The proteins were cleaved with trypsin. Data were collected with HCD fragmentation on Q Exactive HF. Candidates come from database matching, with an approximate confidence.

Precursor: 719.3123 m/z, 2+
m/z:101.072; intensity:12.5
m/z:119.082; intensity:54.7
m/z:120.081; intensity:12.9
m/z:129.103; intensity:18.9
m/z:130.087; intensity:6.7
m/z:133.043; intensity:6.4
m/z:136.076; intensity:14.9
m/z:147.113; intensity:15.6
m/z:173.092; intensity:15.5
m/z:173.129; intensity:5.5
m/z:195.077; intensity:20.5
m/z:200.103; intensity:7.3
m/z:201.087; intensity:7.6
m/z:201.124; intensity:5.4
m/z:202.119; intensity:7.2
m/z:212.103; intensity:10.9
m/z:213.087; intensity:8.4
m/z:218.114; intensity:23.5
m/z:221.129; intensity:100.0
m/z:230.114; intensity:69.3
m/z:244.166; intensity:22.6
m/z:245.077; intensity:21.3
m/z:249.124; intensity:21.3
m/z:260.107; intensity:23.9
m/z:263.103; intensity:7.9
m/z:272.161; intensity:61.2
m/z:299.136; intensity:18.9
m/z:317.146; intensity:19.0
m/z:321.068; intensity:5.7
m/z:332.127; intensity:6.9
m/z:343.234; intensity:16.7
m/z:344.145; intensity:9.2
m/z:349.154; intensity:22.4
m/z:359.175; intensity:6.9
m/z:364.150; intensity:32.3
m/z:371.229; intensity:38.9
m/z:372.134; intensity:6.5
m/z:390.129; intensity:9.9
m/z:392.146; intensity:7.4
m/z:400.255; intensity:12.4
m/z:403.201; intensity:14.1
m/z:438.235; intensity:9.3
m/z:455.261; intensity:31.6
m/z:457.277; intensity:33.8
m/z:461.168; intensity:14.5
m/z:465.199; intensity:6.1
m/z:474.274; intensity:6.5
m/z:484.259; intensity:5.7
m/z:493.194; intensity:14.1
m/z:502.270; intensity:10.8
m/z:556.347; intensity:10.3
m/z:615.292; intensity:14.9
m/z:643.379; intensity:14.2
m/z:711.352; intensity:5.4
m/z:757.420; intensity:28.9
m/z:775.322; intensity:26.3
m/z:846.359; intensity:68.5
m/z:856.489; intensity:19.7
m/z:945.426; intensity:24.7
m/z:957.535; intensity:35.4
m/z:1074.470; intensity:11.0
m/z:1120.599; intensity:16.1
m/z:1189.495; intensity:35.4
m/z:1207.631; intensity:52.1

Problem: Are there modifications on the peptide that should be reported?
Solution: Yes, deamidation on N3, carbamidomethylation on C7 and carbamidomethylation on C8.

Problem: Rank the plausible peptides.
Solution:
* TFN[+0.9840]EVAC[+57.0215]C[+57.0215]PNPK, near certain, 99%

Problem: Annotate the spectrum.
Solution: 221.129 (a2), 846.359 (y7), 1189.495 (y10), 364.150 (b3), 455.261 (y4), 775.322 (y6), 945.426 (y8), 244.166 (y2), 249.124 (b2), 129.103 (y1-H2O), 147.113 (y1), 615.292 (y5), 493.194 (b4), 120.081 (Imm-F), 1074.470 (y9), 438.235 (y4-NH3), 344.145 (internal-N[+0.9840]EV), 392.146 (internal-FN[+0.9840]E), 130.087 (y1-NH3), 372.134 (internal-C[+57.0215]PN), 133.043 (Imm-C(cam)), 465.199 (a4)